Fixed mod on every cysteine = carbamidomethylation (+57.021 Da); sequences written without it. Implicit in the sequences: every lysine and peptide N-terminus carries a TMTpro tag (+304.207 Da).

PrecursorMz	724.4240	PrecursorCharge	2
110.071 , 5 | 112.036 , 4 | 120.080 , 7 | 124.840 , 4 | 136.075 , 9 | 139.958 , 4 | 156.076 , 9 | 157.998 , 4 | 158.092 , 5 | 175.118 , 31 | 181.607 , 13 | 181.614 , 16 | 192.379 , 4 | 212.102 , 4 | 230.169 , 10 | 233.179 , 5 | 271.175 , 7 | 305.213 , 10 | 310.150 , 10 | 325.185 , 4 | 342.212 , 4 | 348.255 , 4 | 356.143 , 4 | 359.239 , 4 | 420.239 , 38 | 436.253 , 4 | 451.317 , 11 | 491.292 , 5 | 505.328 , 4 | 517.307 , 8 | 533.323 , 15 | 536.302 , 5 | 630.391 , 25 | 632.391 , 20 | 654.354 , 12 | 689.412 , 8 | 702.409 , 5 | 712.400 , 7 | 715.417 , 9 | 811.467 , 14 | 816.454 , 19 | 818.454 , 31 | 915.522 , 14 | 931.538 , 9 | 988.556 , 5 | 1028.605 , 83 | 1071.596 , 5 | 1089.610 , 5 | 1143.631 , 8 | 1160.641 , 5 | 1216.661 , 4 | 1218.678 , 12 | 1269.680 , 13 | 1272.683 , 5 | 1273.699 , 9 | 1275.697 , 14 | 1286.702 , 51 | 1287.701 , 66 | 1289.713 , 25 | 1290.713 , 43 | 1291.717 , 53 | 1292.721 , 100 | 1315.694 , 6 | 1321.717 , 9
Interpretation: DLVGELGTALR (almost certain, 99%)
Mods: only the fixed ones; Molecular formula: C57[13C]7H111N15[15N]2O20; Precursor error: -2.2 ppm; Protein: Tissue alpha-L-fucosidase (FUCA1, P04066); Protein's organism: Homo sapiens; Measured neutral mass: 1446.833 Da; Residues the ladder does not order: none
Ions assigned: 158.09 (y1-17), 175.12 (y1), 271.18 (y2-17), 305.21 (tag ion), 342.21 (y3-17), 359.24 (y3), 420.24 (b1), 505.33 (a2), 517.31 (y5), 533.32 (b2), 630.39 (y6), 632.39 (b3), 689.41 (b4), 715.42 (prec-18^2+), 816.45 (y8), 818.45 (b5), 915.52 (y9), 931.54 (b6), 988.56 (b7), 1028.61 (y10), 1071.60 (b8-18), 1089.61 (b8), 1160.64 (b9)

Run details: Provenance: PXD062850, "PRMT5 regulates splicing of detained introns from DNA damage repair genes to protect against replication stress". The sample was prepared from Homo sapiens. The sample: material: Merkel cell carcinoma cells. Proteins were cut into peptides with trypsin. Recorded with HCD fragmentation (instrument: Orbitrap Eclipse).